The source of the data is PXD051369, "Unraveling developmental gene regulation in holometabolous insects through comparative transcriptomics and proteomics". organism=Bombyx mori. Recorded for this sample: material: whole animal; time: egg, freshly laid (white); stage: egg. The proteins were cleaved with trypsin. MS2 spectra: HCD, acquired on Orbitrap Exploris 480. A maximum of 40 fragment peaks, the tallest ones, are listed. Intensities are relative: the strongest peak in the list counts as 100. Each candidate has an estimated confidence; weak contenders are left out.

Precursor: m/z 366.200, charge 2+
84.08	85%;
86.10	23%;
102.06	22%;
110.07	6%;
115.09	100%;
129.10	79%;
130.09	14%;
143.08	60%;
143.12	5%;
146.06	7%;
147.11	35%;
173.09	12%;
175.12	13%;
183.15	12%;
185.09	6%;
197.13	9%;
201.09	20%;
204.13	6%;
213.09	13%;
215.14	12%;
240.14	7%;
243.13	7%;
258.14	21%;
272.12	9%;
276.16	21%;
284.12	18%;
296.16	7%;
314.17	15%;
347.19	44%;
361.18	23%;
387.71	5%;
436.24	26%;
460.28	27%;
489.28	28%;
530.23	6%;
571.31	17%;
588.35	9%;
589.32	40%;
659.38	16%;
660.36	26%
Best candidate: AAEIAEK 95%
Modified residues: none
Formula: C31H54N8O12
Theoretical neutral mass: 730.3861 Da
Intensity explained: 76%
Stretches of unproven order: none
Assignments: {"84.08": "immonium K-17", "86.10": "immonium L/I", "102.06": "immonium E", "115.09": "a2", "129.10": "y1-18", "130.09": "y1-17", "143.08": "b2", "147.11": "y1", "173.09": "internal-AE-28", "201.09": "internal-AE", "215.14": "internal-EI-28", "243.13": "internal-EI", "258.14": "y2-18", "272.12": "b3", "276.16": "y2", "296.16": "internal-AEI-18", "314.17": "internal-AEI", "347.19": "y3", "460.28": "y4", "571.31": "y5-18", "589.32": "y5", "660.36": "y6"}
Apparently also in the isolation window: KVPDAVKGER/3 at m/z 366.88, with y1 175.12, y3 361.18, y4 489.28, y5 588.35, y6 659.38